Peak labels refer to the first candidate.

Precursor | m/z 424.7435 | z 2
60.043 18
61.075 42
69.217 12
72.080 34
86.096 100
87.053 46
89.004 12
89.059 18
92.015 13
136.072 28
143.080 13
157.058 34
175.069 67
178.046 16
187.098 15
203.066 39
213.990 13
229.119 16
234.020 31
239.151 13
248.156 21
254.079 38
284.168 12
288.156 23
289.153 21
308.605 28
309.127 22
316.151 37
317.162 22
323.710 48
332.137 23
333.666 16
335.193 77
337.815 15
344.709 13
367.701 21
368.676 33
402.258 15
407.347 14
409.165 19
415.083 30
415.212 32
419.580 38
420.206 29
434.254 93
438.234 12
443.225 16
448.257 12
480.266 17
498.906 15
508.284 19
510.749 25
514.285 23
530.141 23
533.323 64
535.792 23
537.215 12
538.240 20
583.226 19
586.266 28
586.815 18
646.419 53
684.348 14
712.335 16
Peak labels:
* 248.16 = y2 +TK
* 335.19 = y3 +S
* 434.25 = y4 +V
* 533.32 = y5 +V
* 646.42 = y6 +I
* 323.71 = y6++
* 203.07 = b2 +SD
* 316.15 = b3 +I
* 415.21 = b4 +V
* 514.29 = b5 +V
* 684.35 = b7-H2O
* 175.07 = a2
* 288.16 = a3
* 229.12 = int DI
* 60.04 = imm. S
* 72.08 = imm. V
* 86.10 = imm. L/I
ID: SDIVVSTK, fairly confident
Modified residues: none
Chemical formula: C36H65N9O14
Monoisotopic mass: 847.4651 Da
Explained intensity: 43%
Bond coverage: 5 of 7
Neutral mass: 847.472 Da

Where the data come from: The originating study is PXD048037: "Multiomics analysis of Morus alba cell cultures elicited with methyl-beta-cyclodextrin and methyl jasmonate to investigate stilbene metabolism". Organism(s): Morus alba. Experimental condition: material: suspension culture cells; extract: total protein, phenol extraction, tryptic digest. The digestion used trypsin. MS/MS on 6550 iFunnel Q-TOF LC/MS, fragmentation by CID.